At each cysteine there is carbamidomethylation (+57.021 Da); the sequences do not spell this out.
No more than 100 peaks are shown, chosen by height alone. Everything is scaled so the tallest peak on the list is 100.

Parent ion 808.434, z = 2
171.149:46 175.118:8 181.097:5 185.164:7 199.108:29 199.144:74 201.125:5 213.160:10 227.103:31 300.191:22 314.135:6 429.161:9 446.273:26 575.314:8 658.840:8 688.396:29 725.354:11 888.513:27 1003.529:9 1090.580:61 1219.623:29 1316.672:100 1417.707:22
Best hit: VVTPESDSILEGITR (prob. 0.99)
Modified residues: none; Theoretical neutral mass: 1614.8465 Da; Explained intensity: 95%; Bonds covered: 10 of 14; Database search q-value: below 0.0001; Observed mass: 1614.853 Da; Order not shown by the fragments: S8-I9, G12-T14
Peak assignments: a2 = 171.149 | y1 = 175.118 | TP-H2O internal = 181.097 | TP internal = 199.108 | b2 = 199.144 | VT internal = 201.125 | PE internal = 227.103 | b3 = 300.191 | PES internal = 314.135 | PESD internal = 429.161 | y4 = 446.273 | y5 = 575.314 | y12 2+ = 658.840 | y6 = 688.396 | y8 = 888.513 | y9 = 1003.529 | y10 = 1090.580 | y11 = 1219.623 | y12 = 1316.672 | y13 = 1417.707

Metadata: The sample is from Microbacterium sp. Sample details: strain: Viu2A. Enzymatic digestion was performed using trypsin. Instrument: Q Exactive HF.